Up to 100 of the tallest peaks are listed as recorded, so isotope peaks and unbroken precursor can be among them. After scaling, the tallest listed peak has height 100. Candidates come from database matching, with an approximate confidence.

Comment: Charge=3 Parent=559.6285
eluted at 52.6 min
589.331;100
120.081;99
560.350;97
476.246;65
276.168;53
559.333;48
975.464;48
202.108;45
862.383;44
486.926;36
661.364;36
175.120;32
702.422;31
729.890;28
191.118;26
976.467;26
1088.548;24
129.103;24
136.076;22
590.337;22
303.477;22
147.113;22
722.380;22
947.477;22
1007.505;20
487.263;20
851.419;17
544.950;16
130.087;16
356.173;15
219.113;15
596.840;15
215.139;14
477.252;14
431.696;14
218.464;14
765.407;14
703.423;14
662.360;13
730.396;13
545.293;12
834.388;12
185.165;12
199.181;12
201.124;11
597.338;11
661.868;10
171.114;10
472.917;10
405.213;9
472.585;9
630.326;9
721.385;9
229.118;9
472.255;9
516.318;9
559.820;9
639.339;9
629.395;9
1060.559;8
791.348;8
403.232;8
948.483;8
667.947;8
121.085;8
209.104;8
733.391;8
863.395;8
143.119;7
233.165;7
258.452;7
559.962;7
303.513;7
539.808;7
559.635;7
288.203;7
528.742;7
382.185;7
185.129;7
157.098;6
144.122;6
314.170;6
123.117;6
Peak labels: none
Best candidate: no confident match
Neutral mass: 1675.864 Da

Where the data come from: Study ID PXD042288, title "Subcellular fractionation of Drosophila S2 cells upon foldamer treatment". Organism: Drosophila melanogaster. Recorded for this sample: material: cultured cells; medium: Schneider's Drosophila medium; time: 48 h. Proteolytic enzyme: trypsin. Fragmentation was carried out by HCD, with Q Exactive HF as the instrument.